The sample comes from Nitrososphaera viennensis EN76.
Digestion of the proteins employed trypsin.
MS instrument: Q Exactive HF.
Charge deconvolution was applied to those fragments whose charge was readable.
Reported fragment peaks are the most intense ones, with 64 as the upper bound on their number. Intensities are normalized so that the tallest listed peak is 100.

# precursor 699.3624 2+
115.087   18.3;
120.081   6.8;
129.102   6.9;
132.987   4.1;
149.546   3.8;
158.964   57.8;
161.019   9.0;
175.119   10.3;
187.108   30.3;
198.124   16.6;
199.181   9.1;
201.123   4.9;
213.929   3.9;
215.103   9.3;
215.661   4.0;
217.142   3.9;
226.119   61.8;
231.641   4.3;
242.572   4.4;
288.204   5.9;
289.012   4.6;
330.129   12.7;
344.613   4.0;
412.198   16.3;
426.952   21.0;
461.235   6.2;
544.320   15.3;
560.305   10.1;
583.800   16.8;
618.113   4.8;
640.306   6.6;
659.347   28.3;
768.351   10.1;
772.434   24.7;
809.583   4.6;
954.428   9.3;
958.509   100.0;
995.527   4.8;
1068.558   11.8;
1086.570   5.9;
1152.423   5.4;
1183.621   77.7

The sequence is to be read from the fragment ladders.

Neutral mass 1396.710 Da (precursor m/z 699.3624, 2+).

From a start of water plus a proton (19.018), the y ions read from the C-terminal end:
y1 175.119: +156.101 = R
y2 288.204: +113.085 = L/I
y4 544.320: +256.116 = a mass that would fit Q + Q
y5 659.347: +115.027 = D
y6 772.434: +113.087 = L/I
y7 958.509: +186.075 = W
y8 1086.570: +128.061 = Q
y9 1183.621: +97.051 = P
From the final y ion to the full peptide (MH+): 214.10 = a gap (could be D + V, in either order)

So far the sequence reads <214.10>PQWLD<256.116>LR, with masses in place of the unread parts. Leu and Ile weigh the same, so both are written L.

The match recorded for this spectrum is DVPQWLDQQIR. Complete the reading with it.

The gap of 214.10 is DV, calculated 214.095.
The gap of 256.116 is QQ, calculated 256.117.
Whole peptide: calculated 1396.710 Da, measured 1396.710.

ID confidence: near certain, 99%
Assigned peaks:
m/z 175.119: y1+
m/z 288.204: y2+
m/z 544.320: y4+
m/z 659.347: y5+
m/z 772.434: y6+
m/z 958.509: y7+
m/z 1086.570: y8+
m/z 1183.621: y9+
m/z 215.103: b2+
m/z 1068.558: y8-H2O+
m/z 583.800: y9-NH3++
m/z 187.108: a2+
m/z 198.124: int(PQ-CO)
m/z 226.119: int(PQ)
m/z 412.198: int(PQW)
m/z 640.306: int(PQWLD)